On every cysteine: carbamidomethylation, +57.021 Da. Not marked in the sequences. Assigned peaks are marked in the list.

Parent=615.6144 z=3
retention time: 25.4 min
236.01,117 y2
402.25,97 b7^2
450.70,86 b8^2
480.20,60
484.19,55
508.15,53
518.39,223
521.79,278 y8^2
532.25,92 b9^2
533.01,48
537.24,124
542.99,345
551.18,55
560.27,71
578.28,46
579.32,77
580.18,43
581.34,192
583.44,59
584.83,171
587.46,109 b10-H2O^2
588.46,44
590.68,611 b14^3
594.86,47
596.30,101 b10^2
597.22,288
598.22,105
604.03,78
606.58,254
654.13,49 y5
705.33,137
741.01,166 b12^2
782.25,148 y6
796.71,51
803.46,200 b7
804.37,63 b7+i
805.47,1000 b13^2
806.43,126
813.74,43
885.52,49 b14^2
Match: IIHPEVNPYKCEECG
Estimated confidence: 0.99
Elemental formula: C79H121N21O26S2 | Calculated mass: 1843.8233 Da | Precursor error: -1.0 ppm | Order not shown by the fragments: I1-N7, C11-E12

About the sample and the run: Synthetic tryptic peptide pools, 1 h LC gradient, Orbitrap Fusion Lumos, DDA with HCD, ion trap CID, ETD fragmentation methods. These are CID spectra. Low-resolution MS/MS; allow 0.5 m/z on fragment masses. The sample consists of synthetic peptides.